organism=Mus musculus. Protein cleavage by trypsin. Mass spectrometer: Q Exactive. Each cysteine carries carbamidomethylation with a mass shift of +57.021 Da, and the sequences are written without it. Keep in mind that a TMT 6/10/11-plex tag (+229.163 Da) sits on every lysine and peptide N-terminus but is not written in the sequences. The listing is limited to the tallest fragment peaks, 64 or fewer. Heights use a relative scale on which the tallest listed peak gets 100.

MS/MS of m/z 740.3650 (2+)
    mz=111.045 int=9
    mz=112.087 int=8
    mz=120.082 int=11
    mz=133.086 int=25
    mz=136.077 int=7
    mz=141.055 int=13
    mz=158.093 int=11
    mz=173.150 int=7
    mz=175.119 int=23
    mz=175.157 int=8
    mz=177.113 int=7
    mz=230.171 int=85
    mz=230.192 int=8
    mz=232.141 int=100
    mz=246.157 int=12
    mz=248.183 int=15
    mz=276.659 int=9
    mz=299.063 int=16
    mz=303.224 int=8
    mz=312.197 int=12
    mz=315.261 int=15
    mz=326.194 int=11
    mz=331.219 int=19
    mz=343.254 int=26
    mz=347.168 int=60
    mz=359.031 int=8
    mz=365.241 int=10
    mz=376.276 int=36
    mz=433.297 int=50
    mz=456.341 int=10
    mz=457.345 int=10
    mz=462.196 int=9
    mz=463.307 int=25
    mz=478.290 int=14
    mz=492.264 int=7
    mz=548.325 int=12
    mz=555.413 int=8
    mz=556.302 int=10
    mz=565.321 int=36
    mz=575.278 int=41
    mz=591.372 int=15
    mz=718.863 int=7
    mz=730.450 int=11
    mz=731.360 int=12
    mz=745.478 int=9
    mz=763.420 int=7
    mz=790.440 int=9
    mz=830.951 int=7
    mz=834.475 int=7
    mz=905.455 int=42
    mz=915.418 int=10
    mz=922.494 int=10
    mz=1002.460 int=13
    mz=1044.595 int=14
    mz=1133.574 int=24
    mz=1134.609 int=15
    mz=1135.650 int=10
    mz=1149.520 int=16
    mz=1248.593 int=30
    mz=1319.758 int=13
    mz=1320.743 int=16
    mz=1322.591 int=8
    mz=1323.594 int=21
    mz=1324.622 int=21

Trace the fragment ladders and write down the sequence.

The 2+ precursor ion, m/z 740.3650, has neutral mass 1478.715 Da.

Take water plus a proton (19.018) as the start and read the y series from the C-terminus:
y1 175.119: +156.101 = R
y2 232.141: +57.022 = G
y3 347.168: +115.027 = D
y4 462.196: +115.028 = D
y5 575.278: +113.082 = L/I
y? 915.418: +340.140 = a gap of unknown composition
y? 1002.460: +87.042 = S
y? 1149.520: +147.060 = F
Difference between MH+ and the last y ion: 330.20 = T with the terminal +229.16

b fragments, read from the N-terminus, starting with one proton (1.007):
b1 331.219: +330.212 = T with the terminal +229.16
b2 478.290: +147.071 = F
b3 565.321: +87.031 = S
b5 790.440: +225.119 = maybe P + Q; order not shown
b6 905.455: +115.015 = D
b8 1133.574: +228.119 = maybe D + L/I, or E + V; order not shown
b9 1248.593: +115.019 = D
What is left from the last b ion to MH+ less water: 213.12 = maybe G + R, or N + V; order not shown

Together the steps give TFS{225.119}DLDDGR, with each open stretch written as its mass. Leu and Ile weigh the same, so both are written L.

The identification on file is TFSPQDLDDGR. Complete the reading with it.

- PQ: calculated 225.111, observed 225.119
Total: 1478.720 Da calculated, 1478.715 Da from the precursor.

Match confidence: 0.99
What each peak is: Imm-R-NH3 = 112.087; Imm-F = 120.082; y1-NH3 = 158.093; y1 = 175.119; cleaved tag = 230.171; y2 = 232.141; a1 = 303.224; b1 = 331.219; y3 = 347.168; y4 = 462.196; b2 = 478.290; b3 = 565.321; y5 = 575.278; parent-H2O++ = 731.360; b5 = 790.440; b6 = 905.455; y8 = 915.418; y9 = 1002.460; b8 = 1133.574; y10 = 1149.520; b9 = 1248.593